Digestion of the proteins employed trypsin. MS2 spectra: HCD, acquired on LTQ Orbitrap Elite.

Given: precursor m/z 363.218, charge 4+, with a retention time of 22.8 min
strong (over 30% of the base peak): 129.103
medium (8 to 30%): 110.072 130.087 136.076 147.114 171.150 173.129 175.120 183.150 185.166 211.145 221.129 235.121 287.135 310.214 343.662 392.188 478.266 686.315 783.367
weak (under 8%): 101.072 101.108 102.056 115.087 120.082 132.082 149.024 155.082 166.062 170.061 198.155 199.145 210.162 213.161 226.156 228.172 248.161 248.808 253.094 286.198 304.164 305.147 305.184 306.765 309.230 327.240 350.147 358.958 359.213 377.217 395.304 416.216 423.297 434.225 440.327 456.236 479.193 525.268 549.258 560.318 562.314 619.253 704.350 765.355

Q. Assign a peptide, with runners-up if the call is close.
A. KVVIVKPHDEGTK
Reliability: almost certain
Other contenders: none close

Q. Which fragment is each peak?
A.
| m/z | ion |
|---|---|
| 147.114 | y1 |
| 248.161 | y2 |
| 305.184 | y3 |
| 434.225 | y4 |
| 549.258 | y5 |
| 686.315 | y6 |
| 343.662 | y6++ |
| 783.367 | y7 |
| 392.188 | y7++ |
| 456.236 | y8++ |
| 562.314 | y10++ |
| 228.172 | b2 |
| 327.240 | b3 |
| 440.327 | b4 |
| 129.103 | y1-H2O |
| 130.087 | y1-NH3 |
| 416.216 | y4-H2O |
| 765.355 | y7-H2O |
| 210.162 | b2-H2O |
| 211.145 | b2-NH3 |
| 309.230 | b3-H2O |
| 310.214 | b3-NH3 |
| 423.297 | b4-NH3 |
| 101.108 | a1 |
| 358.958 | p-NH3++++ |
| 350.147 | PHD internal |
| 479.193 | PHDE internal |
| 102.056 | Imm-E |
| 110.072 | Imm-H |

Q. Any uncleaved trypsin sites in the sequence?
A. The count is 1, after K1.

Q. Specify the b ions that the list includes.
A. b2, b3 and b4.

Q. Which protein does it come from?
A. Large ribosomal subunit protein eL27 (RPL27A, A0A1D8PFG4), residues 22 to 34.

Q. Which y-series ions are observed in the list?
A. y1, y2, y3, y4, y5, y6, y7, y8 and y10.